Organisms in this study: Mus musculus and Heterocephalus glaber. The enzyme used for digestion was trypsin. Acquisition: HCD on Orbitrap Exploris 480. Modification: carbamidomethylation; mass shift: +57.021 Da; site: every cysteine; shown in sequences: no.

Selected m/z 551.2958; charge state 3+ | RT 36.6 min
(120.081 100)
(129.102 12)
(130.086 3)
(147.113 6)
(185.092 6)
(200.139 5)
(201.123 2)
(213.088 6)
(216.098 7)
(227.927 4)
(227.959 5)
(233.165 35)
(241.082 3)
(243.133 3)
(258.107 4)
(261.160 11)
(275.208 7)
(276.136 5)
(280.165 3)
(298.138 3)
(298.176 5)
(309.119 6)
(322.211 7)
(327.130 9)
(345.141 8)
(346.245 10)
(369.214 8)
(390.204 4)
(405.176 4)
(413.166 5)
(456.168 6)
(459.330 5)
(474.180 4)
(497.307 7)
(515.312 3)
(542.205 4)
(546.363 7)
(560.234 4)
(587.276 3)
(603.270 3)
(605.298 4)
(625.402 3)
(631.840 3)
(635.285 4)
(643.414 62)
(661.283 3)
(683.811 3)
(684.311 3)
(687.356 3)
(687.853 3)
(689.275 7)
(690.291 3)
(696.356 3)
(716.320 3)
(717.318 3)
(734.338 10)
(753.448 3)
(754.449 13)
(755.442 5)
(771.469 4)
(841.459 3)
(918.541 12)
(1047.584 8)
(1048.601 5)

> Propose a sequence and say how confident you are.
FLESQEFQPSIAKK
Confidence in the match: 0.99

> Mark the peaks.
120.081 is imm. F, 643.414 is y6, 233.165 is a2, 754.449 is y7-NH3, 918.541 is y8, 129.102 is y1-H2O, 261.160 is b2, 734.338 is b6, 346.245 is y3, 327.130 is ESQ-H2O internal, 369.214 is PSIA internal, 345.141 is ESQ internal, 1047.584 is y9, 322.211 is y6^2, 216.098 is SQ internal, 275.208 is y2, 497.307 is PSIAK internal, 546.363 is y5, 147.113 is y1, 185.092 is PS internal, 298.176 is PSI internal, 200.139 is AK internal, 459.330 is y4, 276.136 is FQ internal, 605.298 is b5, 390.204 is b3, 771.469 is y7, 474.180 is ESQE internal, 258.107 is QE internal, 405.176 is QEF internal, 631.840 is y11^2, 243.133 is LE internal, 280.165 is PSI-H2O internal, 696.356 is y12^2, 625.402 is y6-H2O, 717.318 is b6-NH3, 716.320 is b6-H2O, 587.276 is b5-H2O, 130.086 is y1-NH3, 687.853 is y12-NH3^2, 687.356 is y12-H2O^2, 201.123 is SI internal

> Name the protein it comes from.
Serine/threonine-protein phosphatase 2A 56 kDa regulatory subunit epsilon isoform (Ppp2r5e, Q61151, Mus musculus), residues 161 to 174; number of other genes with the same peptide: 2.

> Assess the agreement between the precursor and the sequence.
The m/z calculates to 551.2945, so the error is +2.3 ppm.

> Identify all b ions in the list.
b2, b3, b5 and b6.